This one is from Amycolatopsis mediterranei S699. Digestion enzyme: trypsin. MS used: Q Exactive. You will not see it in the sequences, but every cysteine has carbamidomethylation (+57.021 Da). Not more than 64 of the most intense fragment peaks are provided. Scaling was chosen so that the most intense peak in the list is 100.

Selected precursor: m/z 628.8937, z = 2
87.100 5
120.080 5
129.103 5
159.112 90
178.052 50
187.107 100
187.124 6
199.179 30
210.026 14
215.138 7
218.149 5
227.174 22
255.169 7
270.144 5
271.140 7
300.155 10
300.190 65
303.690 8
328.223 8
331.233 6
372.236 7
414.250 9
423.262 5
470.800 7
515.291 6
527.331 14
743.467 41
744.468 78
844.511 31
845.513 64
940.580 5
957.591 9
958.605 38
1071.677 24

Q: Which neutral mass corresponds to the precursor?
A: Applying (m/z − 1.00728) × 2 yields 1255.773 Da.

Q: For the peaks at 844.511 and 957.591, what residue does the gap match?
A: Observed difference: 113.080. Matching residue: leucine or isoleucine (L/I). Residue mass: 113.084.

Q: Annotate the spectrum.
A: y2 +AK 218.149 | y3 +L 331.233 | y7 743.467 | y7++ 372.236 | y8 +T 844.511 | y9 +L 957.591 | b2 +SV 187.107 | b3 +L 300.190 | y1-H2O 129.103 | y8-NH3++ 414.250 | y10-NH3++ 527.331 | a2 159.112 | int. LL-CO 199.179 | int. LT 215.138 | int. LL 227.174 | int. TPT 300.155 | int. LLT 328.223

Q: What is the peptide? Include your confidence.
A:
1. SVLLTPTTILAK (near certain)